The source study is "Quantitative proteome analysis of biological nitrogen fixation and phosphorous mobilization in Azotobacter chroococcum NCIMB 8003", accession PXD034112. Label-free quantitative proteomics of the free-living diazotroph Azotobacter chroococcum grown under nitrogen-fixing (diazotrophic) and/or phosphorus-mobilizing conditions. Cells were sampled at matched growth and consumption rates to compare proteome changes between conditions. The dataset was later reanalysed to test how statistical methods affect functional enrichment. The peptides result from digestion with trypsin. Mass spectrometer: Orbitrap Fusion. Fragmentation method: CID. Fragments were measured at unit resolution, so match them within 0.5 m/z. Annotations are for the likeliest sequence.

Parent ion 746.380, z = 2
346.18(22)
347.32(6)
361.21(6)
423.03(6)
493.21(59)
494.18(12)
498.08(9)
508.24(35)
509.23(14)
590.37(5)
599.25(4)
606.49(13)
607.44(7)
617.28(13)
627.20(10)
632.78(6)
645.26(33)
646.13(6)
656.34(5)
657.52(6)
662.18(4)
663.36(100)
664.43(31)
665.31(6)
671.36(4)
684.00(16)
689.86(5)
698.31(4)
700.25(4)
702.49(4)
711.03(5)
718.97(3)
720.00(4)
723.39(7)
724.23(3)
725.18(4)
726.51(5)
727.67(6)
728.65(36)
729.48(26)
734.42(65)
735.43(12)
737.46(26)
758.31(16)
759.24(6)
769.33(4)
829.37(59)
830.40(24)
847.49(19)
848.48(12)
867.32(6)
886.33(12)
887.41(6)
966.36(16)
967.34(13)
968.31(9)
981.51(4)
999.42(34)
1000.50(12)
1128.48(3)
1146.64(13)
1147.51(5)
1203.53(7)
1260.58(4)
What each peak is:
346.18  y4
493.21  y5 +F
606.49  y6 +L
663.36  y7 +G
734.42  y8 +A
847.49  y9 +L
645.26  b7
758.31  b8 +L
829.37  b9 +A
886.33  b10 +G
999.42  b11 +L
1146.64  b12 +F
1203.53  b13 +G
1260.58  b14 +G
627.20  b7-H2O
981.51  b11-H2O
1128.48  b12-H2O
617.28  a7
498.08  b6 or y10++
737.46  precursor-H2O++
494.18  y5 M+1
646.13  b7 M+1
664.43  y7 M+1
735.43  y8 M+1
759.24  b8 M+1
848.48  y9 M+1
887.41  b10 M+1
1000.50  b11 M+1
1147.51  b12 M+1
Peptide call: (pyro)-QQGSGGFLAGLFGGGR (confident, 99%)
Share of listed intensity explained: 66% | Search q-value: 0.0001 | Stretches of unproven order: Q1-F7, G15-R16